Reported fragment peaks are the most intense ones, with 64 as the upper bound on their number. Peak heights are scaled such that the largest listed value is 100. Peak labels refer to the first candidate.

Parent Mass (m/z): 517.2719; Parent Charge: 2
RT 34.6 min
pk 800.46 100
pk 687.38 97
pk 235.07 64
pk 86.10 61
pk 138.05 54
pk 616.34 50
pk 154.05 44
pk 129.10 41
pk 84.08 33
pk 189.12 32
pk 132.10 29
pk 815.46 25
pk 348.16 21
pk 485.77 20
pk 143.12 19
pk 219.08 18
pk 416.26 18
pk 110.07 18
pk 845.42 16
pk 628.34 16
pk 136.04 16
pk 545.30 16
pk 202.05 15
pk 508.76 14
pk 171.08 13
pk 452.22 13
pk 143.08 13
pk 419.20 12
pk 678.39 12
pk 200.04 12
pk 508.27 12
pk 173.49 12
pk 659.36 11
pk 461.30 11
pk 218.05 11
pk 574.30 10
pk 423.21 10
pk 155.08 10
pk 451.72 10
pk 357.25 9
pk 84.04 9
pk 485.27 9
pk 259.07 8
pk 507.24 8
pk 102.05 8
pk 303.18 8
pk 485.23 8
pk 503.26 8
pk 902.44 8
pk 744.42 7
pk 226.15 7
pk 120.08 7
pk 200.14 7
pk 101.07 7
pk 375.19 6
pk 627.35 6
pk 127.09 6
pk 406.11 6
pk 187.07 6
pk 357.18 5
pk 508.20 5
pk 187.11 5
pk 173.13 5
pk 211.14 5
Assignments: 132.10 y_1 +L, 189.12 y_2 +G, 375.19 y_4 +GE, 744.42 y_7 +KLQ, 815.46 y_8 +A, 219.08 b_2 +AM[Oxidation], 659.36 b_6, 845.42 b_8 +GE, 423.21 b_8++, 902.44 b_9 +G, 451.72 b_9++, 357.18 y_4-H2O, 155.08 b_2-CH4SO, 485.27 prec-CH4SO++, 508.27 prec-H2O++, 508.76 prec-NH3++, 84.04 E-H2O immonium, 84.08 K-NH3 immonium, 86.10 L/I immonium, 101.07 Q immonium, 102.05 E immonium
Possible identities: {"AM[Oxidation]AKLQGEGL": "99%"}
Chemical formula: C43H76N12O15S
Mass error: +1.8 ppm
Explained intensity: 29%
Backbone bonds with an ion: 5 of 9
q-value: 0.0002
Protein's organism: Homo sapiens
Neutral mass: 1032.529 Da
Stretches of unproven order: A1-M2, K4-Q6, G7-E8
Probably co-isolated: SM[Oxidation]IAAEQRL, 2+, precursor 517.77. Ions: 235.07 b_2, 348.16 b_3, 416.26 y_3, 419.20 b_4, 545.30 y_4, 616.34 y_5, 687.38 y_6, 800.46 y_7

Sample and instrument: This sample is of Homo sapiens origin. Recorded for this sample: run type: fraction series; strain: SK-N-MC expressing HLA-A*02:01; material: cells; health: Ewing sarcoma; treatment: interferon gamma; dose: 100 IU/mL; time: 24 h; extract: HLA class I peptides (bb7.2 immunoprecipitation); fraction: 6. Digestion enzyme: none used. Peptides were fragmented with HCD and the spectra were recorded on Orbitrap Fusion.